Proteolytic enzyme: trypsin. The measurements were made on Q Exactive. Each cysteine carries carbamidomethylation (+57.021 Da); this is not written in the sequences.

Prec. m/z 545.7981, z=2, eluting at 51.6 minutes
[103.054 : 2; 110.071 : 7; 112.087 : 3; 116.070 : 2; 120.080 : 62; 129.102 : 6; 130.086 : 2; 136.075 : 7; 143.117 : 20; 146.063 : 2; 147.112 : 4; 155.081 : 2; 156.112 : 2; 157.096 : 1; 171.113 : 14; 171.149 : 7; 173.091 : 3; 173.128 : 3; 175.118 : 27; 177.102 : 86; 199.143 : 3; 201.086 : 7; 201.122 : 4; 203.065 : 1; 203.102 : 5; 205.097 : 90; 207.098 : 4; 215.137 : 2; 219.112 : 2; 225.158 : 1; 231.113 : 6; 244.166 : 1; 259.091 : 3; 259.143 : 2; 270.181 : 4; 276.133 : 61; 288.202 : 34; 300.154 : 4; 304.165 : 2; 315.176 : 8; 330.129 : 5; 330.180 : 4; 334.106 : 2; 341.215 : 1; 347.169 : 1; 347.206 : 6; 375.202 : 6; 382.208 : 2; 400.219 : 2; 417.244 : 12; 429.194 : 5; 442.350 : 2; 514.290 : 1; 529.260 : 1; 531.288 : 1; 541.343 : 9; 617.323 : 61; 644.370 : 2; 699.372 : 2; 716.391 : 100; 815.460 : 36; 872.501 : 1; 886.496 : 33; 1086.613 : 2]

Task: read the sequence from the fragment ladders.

Precursor (2+) at m/z 545.7981: neutral mass 1089.582 Da.

y ladder from the C-terminus, baseline water + proton = 19.018:
y1 175.118: +156.100 = R
y2 288.202: +113.084 = L/I
y3 417.244: +129.042 = E
y5 617.323: +200.079 = a gap that may be A + E (this step gives no order)
y6 716.391: +99.068 = V
y7 815.460: +99.069 = V
y8 886.496: +71.036 = A
Delta (MH+ - last y): 204.09 = a gap that may be F + G (this step gives no order)

The b ladder begins at 1.007 (a proton) and is read from the N-terminus:
b2 205.097: +204.090 = a gap that may be F + G (this step gives no order)
b3 276.133: +71.036 = A
b4 375.202: +99.069 = V

Partial sequence: <204.090>AVV<200.079>ELR. Leu and Ile weigh the same, so both are written L.

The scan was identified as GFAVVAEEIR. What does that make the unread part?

204.090 Da is GF, whose residues add up to 204.090.
200.079 Da is AE, whose residues add up to 200.080.
Calculated mass 1089.582 Da; observed 1089.582 Da.

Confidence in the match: 99%
Annotated peaks:
- y(1), 175.118
- y(2), 288.202
- y(3), 417.244
- y(5), 617.323
- y(6), 716.391
- y(7), 815.460
- y(8), 886.496
- b(2), 205.097
- b(3), 276.133
- b(4), 375.202
- y(3)-NH3, 400.219
- y(4)-NH3, 529.260
- a(2), 177.102
- a(4), 347.206
- int AV-CO, 143.117
- int AV, 171.113
- int VV-CO, 171.149
- int AE-CO, 173.091
- int VV, 199.143
- int AE, 201.086
- int FA, 219.112
- int EE, 259.091
- int AVV, 270.181
- int VAE, 300.154
- int AEE, 330.129
- int AVVA, 341.215
- int VAEE, 429.194
- imm R-NH3, 112.087
- imm F, 120.080